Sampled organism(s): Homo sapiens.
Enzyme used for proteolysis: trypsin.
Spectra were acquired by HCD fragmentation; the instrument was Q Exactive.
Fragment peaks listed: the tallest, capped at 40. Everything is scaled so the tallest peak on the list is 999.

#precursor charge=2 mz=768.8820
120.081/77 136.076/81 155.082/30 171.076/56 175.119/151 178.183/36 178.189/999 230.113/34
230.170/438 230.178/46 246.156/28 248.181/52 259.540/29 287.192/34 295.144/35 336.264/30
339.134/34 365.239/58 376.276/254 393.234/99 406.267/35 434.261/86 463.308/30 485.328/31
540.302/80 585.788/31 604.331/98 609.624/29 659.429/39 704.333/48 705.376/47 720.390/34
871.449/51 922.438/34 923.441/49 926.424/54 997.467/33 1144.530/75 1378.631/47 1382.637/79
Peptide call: (+229.16)-YFAGW(+31.99)C(+57.02)DK(+229.16) (very likely, 85%) or something else (long shot, 15%)
Modifications: a TMT 6/10/11-plex tag on the N-terminus, dioxidation on W5, carbamidomethylation on C6 and a TMT 6/10/11-plex tag on K8
Matched intensity: 35%
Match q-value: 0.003
Neutral mass: 1535.749 Da
Order not fixed by the main ion series: G4-D7
Peak annotations:
120.081/77(immonium F) 136.076/81(immonium Y) 155.082/30(?) 171.076/56(?) 175.119/151(?) 178.183/36(?) 178.189/999(?) 230.113/34(?)
230.170/438(intact tag) 230.178/46(?) 246.156/28(?) 248.181/52(?) 259.540/29(?) 287.192/34(?) 295.144/35(?) 336.264/30(?)
339.134/34(?) 365.239/58(a1) 376.276/254(y1) 393.234/99(b1) 406.267/35(?) 434.261/86(?) 463.308/30(?) 485.328/31(?)
540.302/80(b2) 585.788/31(?) 604.331/98(?) 609.624/29(?) 659.429/39(?) 704.333/48(?) 705.376/47(?) 720.390/34(?)
871.449/51(?) 922.438/34(?) 923.441/49(?) 926.424/54(y5) 997.467/33(y6) 1144.530/75(y7) 1378.631/47(?) 1382.637/79(?)